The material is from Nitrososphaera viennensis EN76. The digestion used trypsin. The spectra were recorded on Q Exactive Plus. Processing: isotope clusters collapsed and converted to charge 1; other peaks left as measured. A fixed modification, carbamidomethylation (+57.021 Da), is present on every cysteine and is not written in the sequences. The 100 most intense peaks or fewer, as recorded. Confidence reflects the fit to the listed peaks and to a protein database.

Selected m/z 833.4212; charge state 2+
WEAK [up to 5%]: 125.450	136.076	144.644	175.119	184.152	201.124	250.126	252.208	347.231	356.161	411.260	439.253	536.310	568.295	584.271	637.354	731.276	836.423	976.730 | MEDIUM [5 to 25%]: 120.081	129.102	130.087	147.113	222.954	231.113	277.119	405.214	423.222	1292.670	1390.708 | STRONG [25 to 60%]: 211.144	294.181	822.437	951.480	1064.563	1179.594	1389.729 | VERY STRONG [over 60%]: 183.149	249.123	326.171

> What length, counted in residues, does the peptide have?
Residue count: 14.

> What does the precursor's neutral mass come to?
1664.828 Da, from (m/z − 1.00728) × 2.

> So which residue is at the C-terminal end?
K, that is, lysine.

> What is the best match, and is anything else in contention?
EFPLDLEGQTIEFK - 99%

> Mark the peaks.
[(120.081, "immonium F"), (129.102, "y(1)-H2O"), (130.087, "y(1)-NH3"), (147.113, "y(1)"), (183.149, "int(PL-CO)"), (184.152, "int(PL-CO) isotope"), (211.144, "int(PL)"), (249.123, "a(2)"), (250.126, "a(2) isotope"), (277.119, "b(2)"), (294.181, "y(2)"), (326.171, "int(PLD)"), (356.161, "b(3)-H2O"), (405.214, "y(3)-H2O"), (423.222, "y(3)"), (439.253, "int(PLDL)"), (536.310, "y(4)"), (568.295, "int(PLDLE)"), (584.271, "b(5)-H2O"), (637.354, "y(5)"), (822.437, "y(7)"), (951.480, "y(8)"), (1064.563, "y(9)"), (1179.594, "y(10)"), (1292.670, "y(11)"), (1389.729, "y(12)")]

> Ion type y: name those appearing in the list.
y1, y2, y3, y4, y5, y7, y8, y9, y10, y11 and y12.